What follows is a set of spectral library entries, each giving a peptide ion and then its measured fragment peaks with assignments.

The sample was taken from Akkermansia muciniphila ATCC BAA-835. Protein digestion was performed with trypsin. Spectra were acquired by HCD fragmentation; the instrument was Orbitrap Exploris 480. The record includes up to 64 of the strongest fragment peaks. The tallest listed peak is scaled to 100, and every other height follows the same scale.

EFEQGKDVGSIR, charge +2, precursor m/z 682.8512
110.071 6
129.102 11
147.113 2
169.097 2
169.133 4
171.112 3
175.119 5 y1
197.129 4
200.139 2
218.150 8
240.133 2
249.123 3 a2
251.151 2
268.165 9
270.180 3
286.177 2
338.183 2
341.218 2
353.219 2
367.234 8
368.193 3
381.249 2
396.260 5
401.730 6
408.225 4
414.271 100
424.253 4
432.258 2 y4
438.262 4
466.302 8
509.342 4
513.339 6
514.297 20 y5-NH3
531.325 4 y5
535.781 3 y10-H2O^2+
536.284 4 y10-NH3^2+
537.341 13
544.783 2 y10^2+
570.360 5
585.337 2
609.204 4
609.706 4
618.211 5
618.325 3 y11^2+
618.713 5
619.204 3
646.352 4 y6
656.250 2
658.247 3
658.748 3
660.321 2
664.250 4
664.745 6
665.232 3
665.415 3
673.251 13
673.756 14
673.865 4
674.243 4
674.375 7
774.445 2 y7
831.468 7 y8
959.535 3 y9
1088.564 2 y10
Reliability: 0.90

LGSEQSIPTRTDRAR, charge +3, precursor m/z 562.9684
110.071 14
129.102 41
133.061 10
141.103 8
143.118 11 a2
147.113 9
169.097 22
171.113 23 b2
175.119 20 y1
212.103 8
240.134 17 b3-H2O
258.145 11 b3
262.151 10
301.152 17
399.235 48
402.260 9 y3
477.766 9 y8-H2O^2+
478.260 11 y8-NH3^2+
486.771 34 y8^2+
500.261 10 y4-NH3
505.247 18
506.266 31 y13^3+
519.260 12
525.271 23 y14^3+
534.304 35 y9-H2O^2+
535.306 66
540.298 9
545.286 7
551.290 8
553.779 8
554.277 12
556.611 7
556.961 38 precursor-H2O^3+
573.296 7
573.854 12
574.367 8
577.822 17 y10-H2O^2+
586.828 40 y10^2+
590.987 34
629.001 8
633.337 7
641.852 17 y11-H2O^2+
642.347 25 y11-NH3^2+
650.857 36 y11^2+
657.902 8
661.353 20
693.420 12
703.366 11
706.374 12 y12-H2O^2+
709.356 16
715.380 20 y12^2+
718.043 9
727.335 8
749.891 21 y13-H2O^2+
757.393 12
758.895 40 y13^2+
765.396 10
766.395 11
769.392 9
769.891 16
778.401 64 y14-H2O^2+
787.406 100 y14^2+
831.432 8
863.379 8
Reliability: 0.99

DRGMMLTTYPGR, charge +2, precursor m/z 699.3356
104.052 5 imm(M)
110.071 15
129.102 100
130.087 6
136.075 20 imm(Y)
147.113 11
159.091 6
171.076 8
175.119 11 y1
186.086 5
213.087 6
219.080 14
272.171 9
310.176 14
312.165 10 y3-NH3
329.190 8 y3
421.206 6
438.235 10
471.286 5
472.184 6
486.229 7
489.213 8
509.273 9
554.217 6
571.249 12
576.296 26
585.287 11
586.260 6
588.285 7
600.270 8
641.822 69 y11^2+
642.003 6
647.289 6
648.012 73
654.321 8
663.326 5
664.298 8
665.286 7
671.348 37
677.325 16 y6-NH3
681.334 22
681.816 6
682.314 29
690.323 16 precursor-H2O^2+
690.819 28 precursor-NH3^2+
694.353 9 y6
695.352 23
696.344 5
703.304 5
757.443 6
807.430 8 y7
810.378 26
865.477 34
906.428 6 b8
909.446 21
922.989 34
938.470 6 y8
971.516 55
1023.487 39
1041.485 5 a9
1069.482 13 b9
1126.540 12 y10
1151.583 10
1241.567 5
Reliability: 0.99